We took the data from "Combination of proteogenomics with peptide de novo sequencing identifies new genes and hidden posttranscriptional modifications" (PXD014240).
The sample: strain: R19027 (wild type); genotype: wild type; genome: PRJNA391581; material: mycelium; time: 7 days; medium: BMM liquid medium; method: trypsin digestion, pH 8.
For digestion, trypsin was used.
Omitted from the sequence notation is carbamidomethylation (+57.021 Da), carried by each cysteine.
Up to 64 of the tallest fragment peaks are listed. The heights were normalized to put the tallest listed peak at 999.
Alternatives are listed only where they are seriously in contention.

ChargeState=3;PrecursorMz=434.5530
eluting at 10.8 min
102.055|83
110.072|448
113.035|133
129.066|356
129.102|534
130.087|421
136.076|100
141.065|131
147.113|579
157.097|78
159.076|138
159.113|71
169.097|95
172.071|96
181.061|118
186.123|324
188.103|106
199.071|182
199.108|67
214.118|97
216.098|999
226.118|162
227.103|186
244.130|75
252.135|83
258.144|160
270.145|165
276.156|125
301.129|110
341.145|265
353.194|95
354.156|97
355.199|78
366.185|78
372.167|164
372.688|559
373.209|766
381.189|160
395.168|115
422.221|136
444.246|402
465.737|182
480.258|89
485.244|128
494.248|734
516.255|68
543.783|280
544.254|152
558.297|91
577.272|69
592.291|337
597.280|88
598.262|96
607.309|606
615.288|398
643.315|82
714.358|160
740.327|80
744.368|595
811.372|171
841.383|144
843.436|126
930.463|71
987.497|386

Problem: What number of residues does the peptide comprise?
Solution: Peptide length = 12 residues.

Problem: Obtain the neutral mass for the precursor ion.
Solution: 1300.637 Da, found by subtracting 1.00728 from the m/z and multiplying the difference by 3.

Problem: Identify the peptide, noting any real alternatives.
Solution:
#1 TNVGSVHYAPEK, almost certain

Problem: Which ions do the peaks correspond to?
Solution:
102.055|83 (imm. E)
110.072|448 (imm. H)
113.035|133 (?)
129.066|356 (?)
129.102|534 (y1-18)
130.087|421 (y1-17)
136.076|100 (imm. Y)
141.065|131 (?)
147.113|579 (y1)
157.097|78 (internal-VG)
159.076|138 (?)
159.113|71 (?)
169.097|95 (internal-AP)
172.071|96 (?)
181.061|118 (?)
186.123|324 (internal-NV-28)
188.103|106 (a2)
199.071|182 (b2-17)
199.108|67 (internal-PE-28)
214.118|97 (internal-NV)
216.098|999 (b2)
226.118|162 (internal-VGS-18)
227.103|186 (internal-PE)
244.130|75 (internal-VGS)
252.135|83 (?)
258.144|160 (y2-18)
270.145|165 (?)
276.156|125 (y2)
301.129|110 (internal-HY)
341.145|265 (?)
353.194|95 (?)
354.156|97 (?)
355.199|78 (y3-18)
366.185|78 (?)
372.167|164 (internal-HYA)
372.688|559 (y6^2)
373.209|766 (y3)
381.189|160 (internal-GSVH)
395.168|115 (?)
422.221|136 (y7^2)
444.246|402 (y4)
465.737|182 (y8^2)
480.258|89 (?)
485.244|128 (y9-18^2)
494.248|734 (y9^2)
516.255|68 (?)
543.783|280 (y10^2)
544.254|152 (?)
558.297|91 (?)
577.272|69 (?)
592.291|337 (y11-17^2)
597.280|88 (?)
598.262|96 (?)
607.309|606 (y5)
615.288|398 (?)
643.315|82 (?)
714.358|160 (?)
740.327|80 (?)
744.368|595 (y6)
811.372|171 (?)
841.383|144 (b8-17)
843.436|126 (y7)
930.463|71 (y8)
987.497|386 (y9)

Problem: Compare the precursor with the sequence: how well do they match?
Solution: The m/z calculates to 434.5543, so the error is -3.1 ppm.

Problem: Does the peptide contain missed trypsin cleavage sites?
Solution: There are none.

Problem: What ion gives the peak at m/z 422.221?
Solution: That's y7^2 at m/z 422.221, in other words the last 7 residues (VHYAPEK), charge 2+.

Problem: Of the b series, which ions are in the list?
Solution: b2.